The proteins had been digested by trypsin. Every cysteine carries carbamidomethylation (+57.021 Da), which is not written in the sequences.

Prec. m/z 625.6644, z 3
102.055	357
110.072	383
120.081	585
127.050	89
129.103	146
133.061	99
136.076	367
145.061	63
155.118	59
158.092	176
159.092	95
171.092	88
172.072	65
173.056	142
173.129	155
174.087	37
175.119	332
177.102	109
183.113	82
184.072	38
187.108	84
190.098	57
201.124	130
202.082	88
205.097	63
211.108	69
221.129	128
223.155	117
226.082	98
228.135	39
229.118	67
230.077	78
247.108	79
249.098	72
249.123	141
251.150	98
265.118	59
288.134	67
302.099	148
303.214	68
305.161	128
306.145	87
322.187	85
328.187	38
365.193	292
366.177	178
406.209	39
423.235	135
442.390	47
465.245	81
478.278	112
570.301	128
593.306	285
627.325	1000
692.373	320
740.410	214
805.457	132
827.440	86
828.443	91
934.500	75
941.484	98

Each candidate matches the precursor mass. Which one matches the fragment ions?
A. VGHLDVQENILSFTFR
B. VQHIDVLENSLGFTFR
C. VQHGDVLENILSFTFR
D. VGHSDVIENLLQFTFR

Pick B, VQHIDVLENSLGFTFR. Series b and y, matched ions: 4 for A, 15 for B, 6 for C and 4 for D.

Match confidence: almost certain, 99%
Peak assignments: 175.119 y1, 322.187 y2, 423.235 y3, 570.301 y4, 627.325 y5, 740.410 y6, 827.440 y7, 941.484 y8, 228.135 b2, 365.193 b3, 478.278 b4, 593.306 b5, 692.373 b6, 805.457 b7, 934.500 b8, 158.092 y1-NH3, 305.161 y2-NH3, 406.209 y3-NH3, 211.108 b2-NH3, 173.129 SL-CO internal, 174.087 NS-CO internal, 177.102 GF-CO internal, 183.113 SL-H2O internal, 184.072 NS-H2O internal, 201.124 SL internal, 202.082 NS internal, 205.097 GF internal, 221.129 FT-CO internal, 223.155 HI-CO internal, 229.118 ID internal, 249.123 FT internal, 251.150 HI internal, 288.134 GFT-H2O internal, 306.145 GFT internal, 328.187 IDV internal, 366.177 HID internal, 465.245 HIDV internal, 102.055 immonium E, 110.072 immonium H, 120.081 immonium F, 828.443 y7 13C